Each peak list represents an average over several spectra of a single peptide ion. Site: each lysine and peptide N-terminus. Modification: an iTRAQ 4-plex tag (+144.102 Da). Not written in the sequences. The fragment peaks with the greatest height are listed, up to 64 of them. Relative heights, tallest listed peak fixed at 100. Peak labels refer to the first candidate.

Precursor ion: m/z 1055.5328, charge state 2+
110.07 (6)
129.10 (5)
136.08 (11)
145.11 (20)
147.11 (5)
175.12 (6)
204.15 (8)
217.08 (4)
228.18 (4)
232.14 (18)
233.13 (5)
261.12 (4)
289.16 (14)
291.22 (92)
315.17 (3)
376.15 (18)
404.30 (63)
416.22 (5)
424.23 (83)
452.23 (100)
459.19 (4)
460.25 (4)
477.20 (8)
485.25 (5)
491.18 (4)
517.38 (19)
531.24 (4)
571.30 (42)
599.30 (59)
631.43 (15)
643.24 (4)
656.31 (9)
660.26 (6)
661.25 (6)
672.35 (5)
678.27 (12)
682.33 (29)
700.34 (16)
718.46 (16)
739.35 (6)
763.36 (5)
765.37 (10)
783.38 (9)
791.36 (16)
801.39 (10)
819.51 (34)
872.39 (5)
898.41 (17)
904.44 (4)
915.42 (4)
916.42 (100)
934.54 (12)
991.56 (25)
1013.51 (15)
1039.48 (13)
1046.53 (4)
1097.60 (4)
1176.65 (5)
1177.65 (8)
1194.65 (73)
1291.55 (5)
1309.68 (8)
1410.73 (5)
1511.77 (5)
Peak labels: 916.42 is b7, 452.23 is b3, 291.22 is y1, 424.23 is a3, 1194.65 is y9, 404.30 is y2, 599.30 is b4, 571.30 is a4, 819.51 is y6, 682.33 is b5-18, 145.11 is cleaved tag, 517.38 is y3, 232.14 is b1, 376.15 is internal DPY, 898.41 is b7-18, 700.34 is b5, 718.46 is y5, 631.43 is y4, 289.16 is b2, 678.27 is internal PYDTSN, 934.54 is y7, 136.08 is Imm-Y, 801.39 is b6, 783.38 is b6-18, 477.20 is internal TDPY, 1309.68 is y10, 204.15 is a1, 1177.65 is y9-18 isotope, 1176.65 is y9-18, 1410.73 is y11, 233.13 is internal PY-28, 1511.77 is y12, 416.22 is internal TSNI, 672.35 is a5, 1097.60 is y8, 1046.53 is precursor-18^2+, 261.12 is internal PY, 491.18 is internal DPYD, 217.08 is internal TD, 315.17 is internal SNI
Interpretation: SGYFTTDPYDTSNIIK
Estimated confidence: confident
Mods: only the fixed ones; Chemical formula: C90[13C]6H144N20[15N]2O31; Calculated monoisotopic mass: 2109.0510 Da; Bonds covered: 15 of 15; Order taken from the database: none

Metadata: The sample was prepared from Plasmodium falciparum. MS2 fragmentation method: HCD.